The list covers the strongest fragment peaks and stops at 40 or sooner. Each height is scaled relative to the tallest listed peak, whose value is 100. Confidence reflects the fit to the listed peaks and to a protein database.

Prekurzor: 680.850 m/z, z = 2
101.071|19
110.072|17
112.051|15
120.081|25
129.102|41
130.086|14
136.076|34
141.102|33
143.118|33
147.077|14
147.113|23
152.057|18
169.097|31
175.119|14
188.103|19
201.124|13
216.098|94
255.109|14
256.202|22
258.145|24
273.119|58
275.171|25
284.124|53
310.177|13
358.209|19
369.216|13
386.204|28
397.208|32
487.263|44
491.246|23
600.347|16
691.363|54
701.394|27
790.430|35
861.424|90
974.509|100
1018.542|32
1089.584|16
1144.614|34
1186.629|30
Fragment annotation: y6+ at 691.363, int. PAD at 284.124, y1-H2O+ at 129.102, y7+ at 790.430, int. PADL at 397.208, y9+ at 1018.542, y11+ at 1186.629, y2+ at 275.171, y2-NH3+ at 258.145, y4+ at 491.246, y1+ at 147.113, immonium Q at 101.071, y10+ at 1089.584, y1-NH3+ at 130.086, a2+ at 147.077
Top hit: SSPADLVTVTDQK
Match probability: 0.99
Competing matches: none
Calculated mass: 1359.6882 Da
Matched intensity: 34%
Bond coverage: 8 of 12
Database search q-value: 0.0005
From protein: Inositol monophosphatase 1 (Impa1, O55023)
Neutral mass: 1359.685 Da
Order not fixed by the main ion series: D5-L6, T8-V9, T10-D11

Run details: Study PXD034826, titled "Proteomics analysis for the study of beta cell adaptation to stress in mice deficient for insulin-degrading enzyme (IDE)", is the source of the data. The sample under study is from Mus musculus. Proteolysis was carried out with trypsin. The mass spectrometer was timsTOF. Fragment peaks have been charge-reduced to 1+ wherever their charge could be determined.